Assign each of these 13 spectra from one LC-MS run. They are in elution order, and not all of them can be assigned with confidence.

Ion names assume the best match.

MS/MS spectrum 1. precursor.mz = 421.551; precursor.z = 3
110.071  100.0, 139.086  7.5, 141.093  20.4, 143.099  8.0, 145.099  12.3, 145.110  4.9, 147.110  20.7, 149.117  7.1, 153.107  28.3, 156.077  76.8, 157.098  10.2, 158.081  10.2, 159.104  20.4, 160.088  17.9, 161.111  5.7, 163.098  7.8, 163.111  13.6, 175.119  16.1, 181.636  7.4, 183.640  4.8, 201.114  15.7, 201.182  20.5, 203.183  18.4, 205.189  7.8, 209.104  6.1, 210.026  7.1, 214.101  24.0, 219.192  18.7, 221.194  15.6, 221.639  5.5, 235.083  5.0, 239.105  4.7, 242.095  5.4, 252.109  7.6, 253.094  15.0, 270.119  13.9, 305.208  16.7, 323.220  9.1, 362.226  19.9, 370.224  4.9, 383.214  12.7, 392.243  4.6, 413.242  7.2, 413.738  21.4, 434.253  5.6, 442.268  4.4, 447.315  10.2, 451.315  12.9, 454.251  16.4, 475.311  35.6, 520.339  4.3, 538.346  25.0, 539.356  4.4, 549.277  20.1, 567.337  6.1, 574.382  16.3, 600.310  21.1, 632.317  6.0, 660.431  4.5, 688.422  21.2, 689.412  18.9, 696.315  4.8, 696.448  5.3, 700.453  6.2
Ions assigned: {"immonium H": 110.071, "y1": 175.119, "y3": 383.214, "b1": 434.253, "y4": 454.251, "b2": 549.277, "y5": 567.337, "b3-CH4SO": 632.317, "b3": 696.315}
Putative peptide: (itraq8)-EDM(ox)LAHAR
ID confidence: 0.75
Other possibilities: none
Measured neutral mass: 1261.631 Da

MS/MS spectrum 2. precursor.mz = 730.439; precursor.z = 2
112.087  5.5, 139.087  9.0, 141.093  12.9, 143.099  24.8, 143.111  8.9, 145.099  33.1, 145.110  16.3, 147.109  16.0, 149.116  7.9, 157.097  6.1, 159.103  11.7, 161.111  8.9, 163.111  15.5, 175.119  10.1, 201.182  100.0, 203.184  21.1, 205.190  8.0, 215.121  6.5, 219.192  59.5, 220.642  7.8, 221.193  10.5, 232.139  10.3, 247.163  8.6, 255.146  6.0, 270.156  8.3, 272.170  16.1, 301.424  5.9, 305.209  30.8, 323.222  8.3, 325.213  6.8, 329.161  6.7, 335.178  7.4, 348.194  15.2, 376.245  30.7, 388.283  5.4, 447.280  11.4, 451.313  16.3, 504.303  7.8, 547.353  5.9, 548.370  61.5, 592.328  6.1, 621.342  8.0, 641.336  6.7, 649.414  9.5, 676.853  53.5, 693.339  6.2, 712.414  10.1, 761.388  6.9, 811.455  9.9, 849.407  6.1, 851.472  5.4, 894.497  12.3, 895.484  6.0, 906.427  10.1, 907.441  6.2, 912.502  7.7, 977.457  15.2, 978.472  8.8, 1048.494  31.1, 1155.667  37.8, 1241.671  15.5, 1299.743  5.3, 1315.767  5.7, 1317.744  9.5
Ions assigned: {"cleaved tag": 305.209, "y1": 451.313, "b2": 547.353, "y2": 548.370, "y3": 649.414, "b4": 811.455, "b5-H2O": 894.497, "b5-NH3": 895.484, "b5": 912.502}
Putative peptide: K(itraq8)NYTTPK(itraq8)
ID confidence: 0.20
Other possibilities: (itraq8)-KNYTTPK(itraq8) [0.05]
Measured neutral mass: 1458.863 Da

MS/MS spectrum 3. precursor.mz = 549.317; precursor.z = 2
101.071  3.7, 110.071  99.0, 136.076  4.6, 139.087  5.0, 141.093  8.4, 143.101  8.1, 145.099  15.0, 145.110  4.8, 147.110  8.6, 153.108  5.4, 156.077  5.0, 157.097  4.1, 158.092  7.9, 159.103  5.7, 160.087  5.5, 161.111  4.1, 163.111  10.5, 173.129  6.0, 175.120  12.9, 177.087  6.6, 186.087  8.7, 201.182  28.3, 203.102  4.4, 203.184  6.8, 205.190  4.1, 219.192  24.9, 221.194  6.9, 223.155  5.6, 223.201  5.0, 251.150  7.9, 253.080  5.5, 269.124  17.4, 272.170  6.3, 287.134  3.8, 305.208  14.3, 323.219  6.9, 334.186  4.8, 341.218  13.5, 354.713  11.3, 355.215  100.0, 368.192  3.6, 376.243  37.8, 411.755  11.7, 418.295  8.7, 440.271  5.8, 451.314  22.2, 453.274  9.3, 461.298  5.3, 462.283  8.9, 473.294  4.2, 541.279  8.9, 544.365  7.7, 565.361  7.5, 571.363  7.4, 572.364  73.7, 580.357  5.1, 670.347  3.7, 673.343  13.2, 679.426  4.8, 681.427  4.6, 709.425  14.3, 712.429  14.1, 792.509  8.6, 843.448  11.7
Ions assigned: {"a2": 158.092, "b2": 186.087, "b3-H2O": 269.124, "b3": 287.134, "b4-H2O": 368.192, "y1": 451.314, "y2": 565.361, "y3": 712.429}
Putative peptide: NATVFNK(itraq8)
ID confidence: 0.55
Other possibilities: none
Measured neutral mass: 1096.619 Da

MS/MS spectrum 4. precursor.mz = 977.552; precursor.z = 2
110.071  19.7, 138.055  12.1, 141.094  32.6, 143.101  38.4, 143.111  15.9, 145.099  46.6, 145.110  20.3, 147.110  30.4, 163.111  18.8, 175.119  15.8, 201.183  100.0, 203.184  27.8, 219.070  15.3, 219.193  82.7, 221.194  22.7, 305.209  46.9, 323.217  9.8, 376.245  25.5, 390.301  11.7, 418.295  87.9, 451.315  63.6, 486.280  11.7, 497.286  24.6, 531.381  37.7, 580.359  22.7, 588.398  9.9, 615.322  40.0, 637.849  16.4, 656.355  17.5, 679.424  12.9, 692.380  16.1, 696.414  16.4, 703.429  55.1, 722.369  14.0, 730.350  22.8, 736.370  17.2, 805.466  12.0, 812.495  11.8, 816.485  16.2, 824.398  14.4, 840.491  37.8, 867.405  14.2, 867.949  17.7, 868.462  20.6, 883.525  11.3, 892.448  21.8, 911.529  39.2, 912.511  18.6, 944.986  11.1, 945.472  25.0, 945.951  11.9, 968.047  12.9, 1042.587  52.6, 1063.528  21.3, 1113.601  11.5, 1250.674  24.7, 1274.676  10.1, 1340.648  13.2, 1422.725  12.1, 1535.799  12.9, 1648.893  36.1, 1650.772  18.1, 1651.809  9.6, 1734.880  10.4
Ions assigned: {"immonium H": 110.071, "a1": 390.301, "b1": 418.295, "y1": 451.315, "b2": 531.381, "y2": 580.359, "b3": 588.398, "b9++": 637.849, "y3": 679.424, "b4": 703.429, "a5": 812.495, "y4": 816.485, "b5": 840.491, "a6": 883.525, "b6": 911.529, "p-H2O++": 968.047, "y6": 1042.587, "y7": 1113.601, "y8": 1250.674, "b9": 1274.676, "y10": 1422.725, "y11": 1535.799}
Putative peptide: (itraq8)-LIGDHAPEHVEK(itraq8) as its M+1 isotope
ID confidence: 0.99
Other possibilities: none
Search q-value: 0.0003
Measured neutral mass: 1953.089 Da (M+1 peak)

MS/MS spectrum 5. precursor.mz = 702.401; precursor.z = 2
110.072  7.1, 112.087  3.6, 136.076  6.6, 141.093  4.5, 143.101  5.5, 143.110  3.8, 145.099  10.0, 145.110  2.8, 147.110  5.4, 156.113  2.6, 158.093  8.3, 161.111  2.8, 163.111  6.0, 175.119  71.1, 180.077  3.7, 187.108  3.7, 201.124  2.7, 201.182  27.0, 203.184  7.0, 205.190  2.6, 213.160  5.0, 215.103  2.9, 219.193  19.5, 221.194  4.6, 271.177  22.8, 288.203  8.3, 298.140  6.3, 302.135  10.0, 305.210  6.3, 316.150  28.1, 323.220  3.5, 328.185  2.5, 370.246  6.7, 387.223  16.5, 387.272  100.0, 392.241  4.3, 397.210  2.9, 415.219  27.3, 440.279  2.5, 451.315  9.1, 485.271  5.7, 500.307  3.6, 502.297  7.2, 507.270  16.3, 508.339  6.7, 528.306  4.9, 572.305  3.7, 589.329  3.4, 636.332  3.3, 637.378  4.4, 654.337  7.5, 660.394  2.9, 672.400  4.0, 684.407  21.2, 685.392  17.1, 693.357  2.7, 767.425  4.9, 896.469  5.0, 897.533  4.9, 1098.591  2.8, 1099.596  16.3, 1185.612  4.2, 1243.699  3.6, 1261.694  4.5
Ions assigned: {"cleaved tag": 305.210, "b1": 392.241, "y1": 451.315, "b2": 507.270, "y2": 508.339, "b3-H2O": 636.332, "y3": 637.378, "b3": 654.337, "b4": 767.425, "b5": 896.469, "y5": 897.533}
Putative peptide: (itraq8)-SDFLEGK(itraq8)
ID confidence: 0.75
Other possibilities: none
Measured neutral mass: 1402.787 Da

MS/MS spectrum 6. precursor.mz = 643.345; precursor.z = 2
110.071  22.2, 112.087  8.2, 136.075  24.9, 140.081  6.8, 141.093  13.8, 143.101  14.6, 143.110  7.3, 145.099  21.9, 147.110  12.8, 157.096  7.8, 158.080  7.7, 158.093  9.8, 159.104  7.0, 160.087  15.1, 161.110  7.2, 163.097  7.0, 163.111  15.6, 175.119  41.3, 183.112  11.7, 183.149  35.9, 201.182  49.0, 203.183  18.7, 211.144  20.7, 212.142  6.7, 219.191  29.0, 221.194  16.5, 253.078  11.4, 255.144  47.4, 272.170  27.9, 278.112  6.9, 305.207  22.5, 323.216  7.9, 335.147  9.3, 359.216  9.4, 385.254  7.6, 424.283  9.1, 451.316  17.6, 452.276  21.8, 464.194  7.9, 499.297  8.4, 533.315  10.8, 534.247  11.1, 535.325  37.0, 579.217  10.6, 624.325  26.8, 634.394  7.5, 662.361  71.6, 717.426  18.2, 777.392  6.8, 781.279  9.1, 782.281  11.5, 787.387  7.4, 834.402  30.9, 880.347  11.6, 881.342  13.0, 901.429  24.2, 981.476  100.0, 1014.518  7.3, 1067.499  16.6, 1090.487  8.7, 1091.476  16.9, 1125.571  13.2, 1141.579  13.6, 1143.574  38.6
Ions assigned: {"immonium R-NH3": 112.087, "immonium Y": 136.075, "y1-NH3": 158.093, "y1": 175.119, "y2-NH3": 255.144, "y2": 272.170, "y3": 385.254, "a1": 424.283, "b1": 452.276, "y4": 499.297, "b3": 624.325, "y5": 662.361, "y6": 777.392, "b4": 787.387, "y7": 834.402, "b5": 901.429, "b6": 1014.518}
Putative peptide: (itraq8)-FGDYNLPR
ID confidence: 0.99
Other possibilities: none
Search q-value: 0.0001
Measured neutral mass: 1284.675 Da
Cleavage: one end was not made by the enzyme

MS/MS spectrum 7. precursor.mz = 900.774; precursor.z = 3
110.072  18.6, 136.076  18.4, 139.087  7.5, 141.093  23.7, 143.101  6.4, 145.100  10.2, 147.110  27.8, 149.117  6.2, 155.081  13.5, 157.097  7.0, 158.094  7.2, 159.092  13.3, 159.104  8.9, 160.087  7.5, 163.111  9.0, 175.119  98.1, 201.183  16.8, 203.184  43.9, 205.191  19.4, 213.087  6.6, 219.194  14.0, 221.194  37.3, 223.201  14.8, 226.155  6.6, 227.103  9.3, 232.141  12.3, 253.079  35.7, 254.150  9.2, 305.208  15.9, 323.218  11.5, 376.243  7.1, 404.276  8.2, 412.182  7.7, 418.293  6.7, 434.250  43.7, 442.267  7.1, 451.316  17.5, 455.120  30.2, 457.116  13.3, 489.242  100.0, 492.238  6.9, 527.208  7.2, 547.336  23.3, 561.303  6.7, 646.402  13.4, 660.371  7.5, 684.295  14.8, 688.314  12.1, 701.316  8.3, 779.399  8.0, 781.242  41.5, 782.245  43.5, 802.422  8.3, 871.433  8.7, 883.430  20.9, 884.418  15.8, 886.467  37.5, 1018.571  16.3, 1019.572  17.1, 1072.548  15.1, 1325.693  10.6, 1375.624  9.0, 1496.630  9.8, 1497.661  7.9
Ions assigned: {"immonium H": 110.072, "y1-NH3": 158.094, "immonium W": 159.092, "y1": 175.119, "int. PGV": 254.150, "b1": 442.267, "y5": 561.303, "y6": 660.371, "b10++": 688.314, "y8": 886.467, "y9": 1072.548, "y12": 1325.693, "b10": 1375.624}
Putative peptide: (itraq8)-HNTMGTADQDPGVWPEVGEISR
ID confidence: 0.85
Other possibilities: none
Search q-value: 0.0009
Measured neutral mass: 2699.300 Da
Cleavage: one end was not made by the enzyme

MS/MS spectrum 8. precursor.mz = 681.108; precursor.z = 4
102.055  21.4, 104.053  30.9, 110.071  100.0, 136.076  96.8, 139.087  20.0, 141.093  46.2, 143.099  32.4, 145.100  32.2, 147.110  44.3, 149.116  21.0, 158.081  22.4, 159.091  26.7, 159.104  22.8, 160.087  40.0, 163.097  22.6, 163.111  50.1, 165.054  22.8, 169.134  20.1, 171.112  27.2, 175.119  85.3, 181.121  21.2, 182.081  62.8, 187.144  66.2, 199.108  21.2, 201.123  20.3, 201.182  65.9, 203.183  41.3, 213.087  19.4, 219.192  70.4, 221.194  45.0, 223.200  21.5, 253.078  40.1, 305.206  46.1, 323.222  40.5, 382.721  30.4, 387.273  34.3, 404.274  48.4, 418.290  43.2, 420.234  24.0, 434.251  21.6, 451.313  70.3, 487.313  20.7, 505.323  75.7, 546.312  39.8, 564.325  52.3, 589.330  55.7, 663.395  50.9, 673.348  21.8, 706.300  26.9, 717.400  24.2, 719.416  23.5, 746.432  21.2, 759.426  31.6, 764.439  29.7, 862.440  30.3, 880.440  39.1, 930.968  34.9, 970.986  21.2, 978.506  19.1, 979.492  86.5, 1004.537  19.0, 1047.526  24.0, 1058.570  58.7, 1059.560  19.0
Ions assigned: {"immonium W": 159.091, "y1": 175.119, "y3": 387.273, "b3-H2O": 546.312, "b3": 564.325, "y5": 589.330, "b4": 663.395, "b5-H2O": 746.432, "y7": 759.426, "b5": 764.439, "y17++": 880.440, "y18++": 930.968, "y19-NH3++": 970.986, "y19++": 979.492, "y10": 1004.537}
Putative peptide: (itraq8)-GTTVTPTGWGRPSDSASGISDVLR
ID confidence: 0.90
Other possibilities: none
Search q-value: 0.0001
Measured neutral mass: 2720.403 Da
Cleavage: one end was not made by the enzyme

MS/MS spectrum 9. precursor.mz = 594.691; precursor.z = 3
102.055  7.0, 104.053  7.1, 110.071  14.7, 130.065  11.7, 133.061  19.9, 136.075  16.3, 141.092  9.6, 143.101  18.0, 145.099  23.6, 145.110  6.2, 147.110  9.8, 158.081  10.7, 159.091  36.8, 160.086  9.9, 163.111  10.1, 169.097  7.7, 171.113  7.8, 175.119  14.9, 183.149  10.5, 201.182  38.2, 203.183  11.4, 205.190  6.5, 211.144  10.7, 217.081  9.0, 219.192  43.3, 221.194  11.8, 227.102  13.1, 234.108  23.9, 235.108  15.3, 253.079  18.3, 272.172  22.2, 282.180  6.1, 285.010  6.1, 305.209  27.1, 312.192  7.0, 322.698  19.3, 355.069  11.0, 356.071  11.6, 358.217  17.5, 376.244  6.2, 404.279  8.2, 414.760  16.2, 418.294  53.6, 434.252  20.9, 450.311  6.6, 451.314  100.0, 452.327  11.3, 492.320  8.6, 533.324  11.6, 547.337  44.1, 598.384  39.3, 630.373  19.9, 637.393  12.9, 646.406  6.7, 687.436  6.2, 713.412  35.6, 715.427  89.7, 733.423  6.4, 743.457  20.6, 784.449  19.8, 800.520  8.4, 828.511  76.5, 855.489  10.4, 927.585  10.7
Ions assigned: {"immonium E": 102.055, "int. LPA": 282.180, "b1": 434.252, "y1": 451.314, "b2": 547.337, "y2": 598.384, "a4": 687.436, "y3": 713.412, "b4": 715.427, "y4": 784.449, "a5": 800.520, "b5": 828.511, "y5": 855.489, "b6": 927.585}
Putative peptide: (itraq8)-ELPALVAAN(deam)FK(itraq8)
ID confidence: 0.99
Other possibilities: none
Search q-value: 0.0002
Measured neutral mass: 1781.051 Da

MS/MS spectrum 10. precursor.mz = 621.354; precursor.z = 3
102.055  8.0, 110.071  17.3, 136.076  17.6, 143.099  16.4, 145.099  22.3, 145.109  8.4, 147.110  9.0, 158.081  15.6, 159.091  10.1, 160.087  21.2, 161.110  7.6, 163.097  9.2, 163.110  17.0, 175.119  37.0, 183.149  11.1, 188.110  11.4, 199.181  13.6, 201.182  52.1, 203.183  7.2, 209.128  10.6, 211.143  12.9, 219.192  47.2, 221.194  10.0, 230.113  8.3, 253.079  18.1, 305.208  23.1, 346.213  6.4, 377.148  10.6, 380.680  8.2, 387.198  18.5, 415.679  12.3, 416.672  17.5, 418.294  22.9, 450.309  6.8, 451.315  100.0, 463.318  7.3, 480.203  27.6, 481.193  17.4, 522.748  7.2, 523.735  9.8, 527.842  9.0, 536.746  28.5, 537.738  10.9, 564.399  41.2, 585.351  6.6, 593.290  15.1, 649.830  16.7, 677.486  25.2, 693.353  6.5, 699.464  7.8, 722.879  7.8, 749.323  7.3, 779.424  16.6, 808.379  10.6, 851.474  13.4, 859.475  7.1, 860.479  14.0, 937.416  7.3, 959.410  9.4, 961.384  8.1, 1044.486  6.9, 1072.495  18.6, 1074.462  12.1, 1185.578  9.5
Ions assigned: -
Putative peptide: no confident match
Measured neutral mass: 1861.040 Da

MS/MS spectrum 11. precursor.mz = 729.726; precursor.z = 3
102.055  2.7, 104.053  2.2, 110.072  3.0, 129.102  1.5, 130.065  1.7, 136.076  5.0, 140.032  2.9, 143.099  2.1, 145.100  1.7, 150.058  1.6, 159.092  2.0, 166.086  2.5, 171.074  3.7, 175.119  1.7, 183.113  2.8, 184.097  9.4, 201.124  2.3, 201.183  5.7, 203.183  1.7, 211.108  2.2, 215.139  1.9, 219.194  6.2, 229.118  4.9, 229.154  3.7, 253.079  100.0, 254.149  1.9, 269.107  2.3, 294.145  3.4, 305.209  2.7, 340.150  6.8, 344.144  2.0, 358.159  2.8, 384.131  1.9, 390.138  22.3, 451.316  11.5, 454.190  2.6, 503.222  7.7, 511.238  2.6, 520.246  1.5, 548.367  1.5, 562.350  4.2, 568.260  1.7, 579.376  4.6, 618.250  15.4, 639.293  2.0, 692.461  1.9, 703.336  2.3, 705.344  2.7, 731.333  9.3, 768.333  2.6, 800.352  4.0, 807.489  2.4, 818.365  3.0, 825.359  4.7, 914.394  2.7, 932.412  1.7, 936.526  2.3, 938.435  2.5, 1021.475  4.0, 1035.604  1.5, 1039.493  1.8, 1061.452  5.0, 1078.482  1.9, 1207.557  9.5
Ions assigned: {"immonium E": 102.055, "immonium M": 104.053, "immonium H": 110.072, "b2": 269.107, "b3": 384.131, "y1": 451.316, "b10-H2O++": 511.238, "b10++": 520.246, "y2-NH3": 562.350, "b5": 568.260, "y2": 579.376, "b6": 639.293, "y3": 692.461, "b7": 768.333, "y4": 807.489, "b8": 825.359, "y5": 936.526, "b9": 938.435, "b10-H2O": 1021.475, "y6": 1035.604, "b10": 1039.493}
Putative peptide: MHDIAAEGITIVEDIQK(itraq8)
ID confidence: 0.99
Other possibilities: none
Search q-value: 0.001
Measured neutral mass: 2186.156 Da

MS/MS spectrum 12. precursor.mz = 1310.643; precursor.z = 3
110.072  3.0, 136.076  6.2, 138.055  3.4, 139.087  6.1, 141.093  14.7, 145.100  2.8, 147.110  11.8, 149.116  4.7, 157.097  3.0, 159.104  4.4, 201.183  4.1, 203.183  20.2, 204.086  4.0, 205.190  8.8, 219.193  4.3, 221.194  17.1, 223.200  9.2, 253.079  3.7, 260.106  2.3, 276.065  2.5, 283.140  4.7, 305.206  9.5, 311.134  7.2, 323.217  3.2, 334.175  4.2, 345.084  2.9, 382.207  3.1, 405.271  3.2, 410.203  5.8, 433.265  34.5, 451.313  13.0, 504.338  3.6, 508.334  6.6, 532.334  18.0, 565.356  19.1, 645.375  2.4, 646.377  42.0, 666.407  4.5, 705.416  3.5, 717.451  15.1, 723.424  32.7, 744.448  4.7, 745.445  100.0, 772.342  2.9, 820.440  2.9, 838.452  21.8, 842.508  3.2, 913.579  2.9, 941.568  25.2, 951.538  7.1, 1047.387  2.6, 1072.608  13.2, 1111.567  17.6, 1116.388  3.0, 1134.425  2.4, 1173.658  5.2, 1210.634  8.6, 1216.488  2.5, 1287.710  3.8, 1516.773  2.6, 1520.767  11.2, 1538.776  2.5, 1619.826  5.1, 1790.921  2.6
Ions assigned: {"immonium Y": 136.076, "int. VG": 157.097, "int. VC(cam)": 260.106, "int. DC(cam)": 276.065, "int. VGD(-h2o)G": 311.134, "int. YGI": 334.175, "a1": 405.271, "b1": 433.265, "y1": 451.313, "a2": 504.338, "y2": 508.334, "b2": 532.334, "y3": 565.356, "b3": 646.377, "y4": 666.407, "y5-H2O": 705.416, "a4": 717.451, "y5": 723.424, "b4": 745.445, "y6-H2O": 820.440, "y6": 838.452, "b5": 842.508, "b6": 941.568, "y7": 951.538, "b7": 1072.608, "y8": 1111.567, "b8": 1173.658, "y9": 1210.634, "b9": 1287.710, "b11": 1516.773, "y13": 1520.767, "y14": 1619.826}
Putative peptide: (itraq8)-QVNVPVMTNNDC(cam)DSVYGIVGD(-h2o)GVVC(cam)IDGTGGK(itraq8)
ID confidence: 0.55
Other possibilities: (itraq8)-QVNVPVMTNNDC(cam)DS(-h2o)VYGIVGDGVVC(cam)IDGTGGK(itraq8) [0.20]; (itraq8)-QVNVPVMTNNDC(cam)D(-h2o)SVYGIVGDGVVC(cam)IDGTGGK(itraq8) [0.10]
Measured neutral mass: 3928.907 Da

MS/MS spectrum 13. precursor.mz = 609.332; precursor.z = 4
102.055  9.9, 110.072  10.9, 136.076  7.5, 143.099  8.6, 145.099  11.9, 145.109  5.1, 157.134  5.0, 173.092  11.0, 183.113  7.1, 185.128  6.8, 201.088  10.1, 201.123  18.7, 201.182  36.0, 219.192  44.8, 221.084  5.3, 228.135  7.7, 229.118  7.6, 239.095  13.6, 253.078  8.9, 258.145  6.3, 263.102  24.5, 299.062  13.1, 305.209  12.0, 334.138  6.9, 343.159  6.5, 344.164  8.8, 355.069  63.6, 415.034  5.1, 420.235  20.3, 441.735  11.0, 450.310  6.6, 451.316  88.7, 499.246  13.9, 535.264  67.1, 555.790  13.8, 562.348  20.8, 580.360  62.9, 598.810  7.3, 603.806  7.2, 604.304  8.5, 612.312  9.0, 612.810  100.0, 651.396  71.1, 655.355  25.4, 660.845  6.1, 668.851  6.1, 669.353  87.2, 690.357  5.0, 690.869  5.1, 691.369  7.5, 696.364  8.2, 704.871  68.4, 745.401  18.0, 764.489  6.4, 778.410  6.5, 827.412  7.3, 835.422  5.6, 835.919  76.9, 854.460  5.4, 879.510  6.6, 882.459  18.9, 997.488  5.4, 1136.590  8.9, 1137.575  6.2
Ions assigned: {"immonium E": 102.055, "immonium H": 110.072, "int. LA-CO": 157.134, "int. AE-CO": 173.092, "int. LA": 185.128, "int. AE": 201.088, "int. N(deam)L-CO": 201.123, "int. LN": 228.135, "int. N(deam)L": 229.118, "int. FD": 263.102, "int. AFD": 334.138, "int. N(deam)LN": 343.159, "b1": 420.235, "b5++": 441.735, "y1": 451.316, "b6++": 499.246, "b2": 535.264, "b7++": 555.790, "y2-H2O": 562.348, "y2": 580.360, "b8-H2O++": 603.806, "b8-NH3++": 604.304, "b8++": 612.810, "y3": 651.396, "b9-NH3++": 660.845, "b9++": 669.353, "int. PLHN(deam)LN": 690.357, "b10-NH3++": 696.364, "b10++": 704.871, "b4": 745.401, "y4": 764.489, "b11++": 778.410, "b12-NH3++": 827.412, "b12++": 835.919, "a5": 854.460, "y5": 879.510, "b5": 882.459, "b6": 997.488}
Putative peptide: (itraq8)-DDPLHN(deam)LNLAFDIAEK(itraq8)
ID confidence: 0.99
Other possibilities: none
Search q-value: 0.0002
Measured neutral mass: 2433.299 Da

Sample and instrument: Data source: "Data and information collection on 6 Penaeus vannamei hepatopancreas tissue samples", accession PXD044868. Biological source: Penaeus vannamei. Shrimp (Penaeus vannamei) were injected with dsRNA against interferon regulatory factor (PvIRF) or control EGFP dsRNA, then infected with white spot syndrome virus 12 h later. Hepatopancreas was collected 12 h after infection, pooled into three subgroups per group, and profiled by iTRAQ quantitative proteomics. Recorded for this sample: material: hepatopancreas; treatment: white spot syndrome virus infection; time: 12 h post infection. The sample was digested using trypsin. The spectra were recorded on Q Exactive HF.